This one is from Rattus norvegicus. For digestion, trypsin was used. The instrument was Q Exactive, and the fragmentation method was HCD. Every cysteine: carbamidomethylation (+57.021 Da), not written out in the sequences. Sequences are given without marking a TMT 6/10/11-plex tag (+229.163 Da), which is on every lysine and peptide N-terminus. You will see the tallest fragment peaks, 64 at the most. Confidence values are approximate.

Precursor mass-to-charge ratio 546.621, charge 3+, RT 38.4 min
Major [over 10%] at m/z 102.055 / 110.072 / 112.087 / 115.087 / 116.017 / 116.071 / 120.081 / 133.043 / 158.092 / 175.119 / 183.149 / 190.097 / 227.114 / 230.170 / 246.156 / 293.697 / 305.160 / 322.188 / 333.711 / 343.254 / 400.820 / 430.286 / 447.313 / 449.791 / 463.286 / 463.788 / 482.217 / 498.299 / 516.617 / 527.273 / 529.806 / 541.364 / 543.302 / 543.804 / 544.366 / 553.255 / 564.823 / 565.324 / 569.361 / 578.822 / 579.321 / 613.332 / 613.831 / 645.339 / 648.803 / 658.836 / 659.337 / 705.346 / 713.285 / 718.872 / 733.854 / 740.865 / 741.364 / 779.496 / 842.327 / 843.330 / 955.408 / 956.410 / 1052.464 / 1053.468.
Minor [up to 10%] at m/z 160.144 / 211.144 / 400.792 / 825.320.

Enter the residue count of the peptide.
Length: 11 residues.

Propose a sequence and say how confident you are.
1) LSRPLECACFR: 99%

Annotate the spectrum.
175.12: y1, 322.19: y2, 482.22: y3, 553.26: y4, 713.29: y5, 842.33: y6, 955.41: y7, 1052.46: y8, 343.25: b1, 430.29: b2, 293.70: b3^2, 463.29: b6^2, 543.30: b7^2, 578.82: b8^2, 658.84: b9^2, 158.09: y1-NH3, 305.16: y2-NH3, 569.36: b3-NH3, 333.71: b4-NH3^2, 779.50: b5-NH3, 183.15: int. PL-CO, 211.14: int. PL, 102.06: immonium E, 112.09: immonium R-NH3, 120.08: immonium F, 133.04: immonium C(cam), 230.17: whole tag, 463.79: b6^2+i, 579.32: b8^2+i, 956.41: y7+i

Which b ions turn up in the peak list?
b1, b2, b3, b6, b7, b8 and b9.

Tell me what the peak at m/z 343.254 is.
It is b1 at m/z 343.254: the first residue (L), charge 1+.

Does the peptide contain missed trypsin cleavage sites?
Zero.

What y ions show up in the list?
y1, y2, y3, y4, y5, y6, y7 and y8.